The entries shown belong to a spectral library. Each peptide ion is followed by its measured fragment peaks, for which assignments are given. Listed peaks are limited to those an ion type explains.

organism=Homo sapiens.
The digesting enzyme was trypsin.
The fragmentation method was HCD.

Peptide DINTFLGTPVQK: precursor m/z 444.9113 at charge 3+
{101.072, 8} Imm-Q
{120.081, 57} Imm-F
{129.103, 13} y1-18
{130.087, 7} y1-17
{143.118, 3} internal LG-28
{147.113, 13} y1
{169.134, 11} internal PV-28
{171.113, 4} internal LG
{188.103, 10} internal NT-28
{197.129, 9} internal PV
{198.088, 13} internal NT-18
{201.124, 100} a2
{216.098, 15} internal NT
{221.129, 7} internal TF-28
{228.136, 4} internal IN
{229.118, 16} b2
{249.124, 3} internal TF
{257.161, 10} y2-18
{258.145, 14} y2-17
{275.172, 12} y2
{325.188, 10} internal PVQ
{343.161, 4} b3
{345.156, 4} internal NTF-18
{363.165, 4} internal NTF
{374.241, 5} y3
{426.198, 11} b4-18
{471.294, 30} y4
{573.271, 3} b5-18
{611.353, 14} y6-18
{629.364, 14} y6
{724.440, 8} y7-18
{742.448, 4} y7
{871.498, 3} y8-18
Estimated probability: 99%